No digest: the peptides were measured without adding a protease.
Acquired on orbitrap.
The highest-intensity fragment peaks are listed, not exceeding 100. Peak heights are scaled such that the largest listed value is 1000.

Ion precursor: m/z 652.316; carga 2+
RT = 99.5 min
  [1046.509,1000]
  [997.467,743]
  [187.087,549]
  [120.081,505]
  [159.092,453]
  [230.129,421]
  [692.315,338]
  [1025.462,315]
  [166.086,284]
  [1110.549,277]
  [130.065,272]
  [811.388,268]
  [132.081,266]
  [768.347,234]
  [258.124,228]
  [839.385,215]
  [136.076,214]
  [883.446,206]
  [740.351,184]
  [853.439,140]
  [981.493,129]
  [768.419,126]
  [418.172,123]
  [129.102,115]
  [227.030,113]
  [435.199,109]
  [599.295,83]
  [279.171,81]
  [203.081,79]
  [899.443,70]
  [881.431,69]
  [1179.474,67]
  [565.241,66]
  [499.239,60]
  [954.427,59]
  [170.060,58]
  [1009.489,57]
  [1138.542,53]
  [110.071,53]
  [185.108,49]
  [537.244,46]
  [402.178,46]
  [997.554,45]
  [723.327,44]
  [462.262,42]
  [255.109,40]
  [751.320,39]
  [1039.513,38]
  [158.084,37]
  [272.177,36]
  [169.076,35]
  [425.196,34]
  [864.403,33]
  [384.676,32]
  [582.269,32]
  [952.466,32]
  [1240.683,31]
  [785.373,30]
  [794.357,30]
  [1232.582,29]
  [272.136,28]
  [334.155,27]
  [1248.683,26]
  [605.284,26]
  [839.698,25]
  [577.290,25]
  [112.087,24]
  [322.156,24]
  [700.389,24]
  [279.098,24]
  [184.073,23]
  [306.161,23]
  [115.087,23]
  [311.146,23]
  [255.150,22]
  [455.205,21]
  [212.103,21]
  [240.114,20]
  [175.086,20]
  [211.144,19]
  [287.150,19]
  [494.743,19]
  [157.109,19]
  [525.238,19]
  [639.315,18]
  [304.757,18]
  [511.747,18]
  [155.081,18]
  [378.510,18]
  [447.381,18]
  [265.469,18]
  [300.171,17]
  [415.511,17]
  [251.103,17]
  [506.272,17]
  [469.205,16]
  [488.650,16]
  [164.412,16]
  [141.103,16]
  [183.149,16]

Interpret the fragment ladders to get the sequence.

With a charge of 2+, the precursor at m/z 652.316 amounts to 1302.617 Da as a neutral molecule.

y-ion ladder, read starting at the C-terminus, from H2O plus a proton (19.018):
y1 166.086: +147.068 = F
y2 279.171: +113.085 = L/I
y 768.419: +489.248 = an unresolved gap
y 883.446: +115.027 = D
y 1046.509: +163.063 = Y
y 1232.582: +186.073 = W
Remainder from the last y ion to MH+: 71.04 = A

The b series is read from the N-terminus and starts from a proton (1.007):
b2 258.124: +257.117 = a mass that would fit A + W, or E + Q
b 692.315: +434.191 = an unresolved gap
b 839.385: +147.070 = F
b 1025.462: +186.077 = W
b 1138.542: +113.080 = L/I
From the end of the b ladder to the whole peptide (MH+, less water): 147.07 = F

b 692.315 plus y 768.419 differs from the neutral mass plus two protons by 156.10 = R

Spectrum assigned to AWYDRFWLF (calc. 1302.619 Da). These steps cannot tell L from I.

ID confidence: 99%
Annotation: imm R-NH3 112.087, imm F 120.081, imm Y 136.076, imm W 159.092, y1 166.086, a2 230.129, b2-H2O 240.114, internal-YD-CO 251.103, b2 258.124, internal-DR 272.136, internal-WL-CO 272.177, internal-YD 279.098, y2 279.171, internal-WL 300.171, internal-FW-CO 306.161, internal-FW 334.155, internal-YDR 435.199, internal-YDRF 582.269, internal-DRFW 605.284, b5 692.315, y5 768.419, a6 811.388, b6 839.385, y6 883.446, a7 997.467, b7 1025.462, y7 1046.509, a8 1110.549, b8 1138.542, y8 1232.582